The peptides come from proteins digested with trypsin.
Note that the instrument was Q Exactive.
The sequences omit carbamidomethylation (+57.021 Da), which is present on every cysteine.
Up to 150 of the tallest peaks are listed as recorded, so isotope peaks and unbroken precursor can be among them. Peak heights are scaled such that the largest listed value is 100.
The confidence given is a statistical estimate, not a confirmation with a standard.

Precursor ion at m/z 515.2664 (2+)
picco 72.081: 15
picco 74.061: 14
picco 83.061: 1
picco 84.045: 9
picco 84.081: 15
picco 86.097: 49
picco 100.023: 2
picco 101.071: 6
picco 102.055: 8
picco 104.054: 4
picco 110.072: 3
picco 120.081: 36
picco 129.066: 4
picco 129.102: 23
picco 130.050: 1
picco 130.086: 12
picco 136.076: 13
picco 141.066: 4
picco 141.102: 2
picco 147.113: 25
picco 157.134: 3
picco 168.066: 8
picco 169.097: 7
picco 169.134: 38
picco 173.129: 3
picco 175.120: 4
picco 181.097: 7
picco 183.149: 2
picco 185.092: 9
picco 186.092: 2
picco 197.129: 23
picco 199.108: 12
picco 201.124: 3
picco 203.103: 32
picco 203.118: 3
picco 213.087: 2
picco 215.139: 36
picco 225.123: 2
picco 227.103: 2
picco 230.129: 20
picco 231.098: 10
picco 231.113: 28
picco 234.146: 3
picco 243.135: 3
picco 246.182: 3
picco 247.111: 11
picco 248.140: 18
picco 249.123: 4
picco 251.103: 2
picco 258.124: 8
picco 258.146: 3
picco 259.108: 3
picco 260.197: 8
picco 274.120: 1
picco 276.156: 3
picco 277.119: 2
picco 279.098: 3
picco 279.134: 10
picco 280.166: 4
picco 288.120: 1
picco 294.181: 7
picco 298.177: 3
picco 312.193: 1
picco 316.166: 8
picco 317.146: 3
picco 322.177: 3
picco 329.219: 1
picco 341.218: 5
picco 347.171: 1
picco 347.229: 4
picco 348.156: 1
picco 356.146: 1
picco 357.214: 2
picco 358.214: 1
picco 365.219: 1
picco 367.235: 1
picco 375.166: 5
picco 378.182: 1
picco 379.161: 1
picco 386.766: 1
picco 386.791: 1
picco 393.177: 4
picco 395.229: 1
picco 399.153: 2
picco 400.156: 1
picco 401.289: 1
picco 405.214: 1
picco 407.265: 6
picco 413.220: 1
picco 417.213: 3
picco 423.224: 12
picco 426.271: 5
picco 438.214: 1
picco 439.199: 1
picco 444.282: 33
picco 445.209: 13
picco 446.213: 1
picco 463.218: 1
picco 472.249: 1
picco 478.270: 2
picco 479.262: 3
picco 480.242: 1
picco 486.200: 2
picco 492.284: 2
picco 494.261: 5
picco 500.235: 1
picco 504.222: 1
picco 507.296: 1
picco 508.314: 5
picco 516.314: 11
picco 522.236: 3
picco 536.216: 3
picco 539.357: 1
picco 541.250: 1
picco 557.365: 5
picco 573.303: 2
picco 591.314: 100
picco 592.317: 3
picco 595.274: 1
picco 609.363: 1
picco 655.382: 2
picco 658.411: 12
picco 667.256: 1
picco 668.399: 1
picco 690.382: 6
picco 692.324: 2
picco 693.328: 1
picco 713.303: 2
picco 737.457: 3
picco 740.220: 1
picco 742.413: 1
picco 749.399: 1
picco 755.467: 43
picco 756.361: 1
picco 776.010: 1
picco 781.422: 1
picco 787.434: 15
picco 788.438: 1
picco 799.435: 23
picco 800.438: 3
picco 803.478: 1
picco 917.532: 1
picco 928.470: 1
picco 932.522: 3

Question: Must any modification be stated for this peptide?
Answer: No, none.

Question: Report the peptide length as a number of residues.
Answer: A total of 9 residues.

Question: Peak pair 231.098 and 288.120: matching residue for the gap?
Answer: They sit 57.022 apart, and that matches glycine (G) (residue mass 57.021).

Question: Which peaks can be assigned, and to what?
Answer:
a(1) 74.061
imm. E-H2O 84.045
imm. K-NH3 84.081
imm. L/I 86.097
imm. E 102.055
imm. F 120.081
y(1)-H2O 129.102
y(1)-NH3 130.086
y(1) 147.113
a(2) 203.103
b(2)-H2O 213.087
b(2) 231.098
y(2) 260.197
b(3) 288.120
int(GSFT) 393.177
y(3) 407.265
y(4) 508.314
y(5) 655.382
y(6) 742.413
y(7)-H2O 781.422
y(7) 799.435
y(7) M+1 800.438
y(8) 928.470

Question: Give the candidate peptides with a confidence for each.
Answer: {"TEGSFTFLK": "99%"}
Probably mixed in: ELPVPAFEK [z=2] - b(2) 243.135, y(2) 276.156, y(3) 423.224, y(4) 494.261, y(5) 591.314, y(6) 690.382, y(7) 787.434